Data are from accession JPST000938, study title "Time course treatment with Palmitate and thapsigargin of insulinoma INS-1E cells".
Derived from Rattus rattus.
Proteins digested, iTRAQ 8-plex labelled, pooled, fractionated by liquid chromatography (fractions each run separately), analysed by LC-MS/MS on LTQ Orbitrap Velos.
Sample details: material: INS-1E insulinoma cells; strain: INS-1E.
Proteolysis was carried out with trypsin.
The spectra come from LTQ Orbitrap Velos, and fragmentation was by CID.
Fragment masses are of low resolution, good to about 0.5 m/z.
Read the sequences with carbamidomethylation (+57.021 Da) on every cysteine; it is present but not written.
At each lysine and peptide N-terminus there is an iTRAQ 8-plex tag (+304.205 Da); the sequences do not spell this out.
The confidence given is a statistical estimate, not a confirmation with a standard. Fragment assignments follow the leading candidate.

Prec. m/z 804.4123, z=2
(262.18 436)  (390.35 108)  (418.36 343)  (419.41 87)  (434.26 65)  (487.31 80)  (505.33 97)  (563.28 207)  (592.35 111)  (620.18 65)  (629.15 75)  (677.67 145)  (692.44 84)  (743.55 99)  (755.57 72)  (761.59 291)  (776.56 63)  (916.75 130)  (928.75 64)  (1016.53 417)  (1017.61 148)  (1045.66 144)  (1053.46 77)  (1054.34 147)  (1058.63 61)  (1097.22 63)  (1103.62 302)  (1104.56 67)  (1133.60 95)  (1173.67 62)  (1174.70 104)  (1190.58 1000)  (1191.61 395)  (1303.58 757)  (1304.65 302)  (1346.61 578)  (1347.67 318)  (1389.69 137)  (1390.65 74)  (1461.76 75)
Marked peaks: 262.18 -> y2+; 434.26 -> y4+; 563.28 -> y5+; 692.44 -> y6+; 1016.53 -> y9+; 1103.62 -> y10+; 1190.58 -> y11+; 418.36 -> b1+; 505.33 -> b2+; 592.35 -> b3+; 916.75 -> b6+; 1045.66 -> b7+; 1174.70 -> b8+; 1346.61 -> b10+; 1173.67 -> y11-NH3+; 487.31 -> b2-H2O+; 390.35 -> a1+; 419.41 -> b1+ isotope; 1017.61 -> y9+ isotope; 1104.56 -> y10+ isotope; 1191.61 -> y11+ isotope; 1347.67 -> b10+ isotope
Sequences that fit:
  ISSPQVEEGDSR: secure
Modifications: only the fixed ones
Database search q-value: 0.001
Source protein: Wee1-like protein kinase (Wee1, Q63802)
Observed mass: 1606.810 Da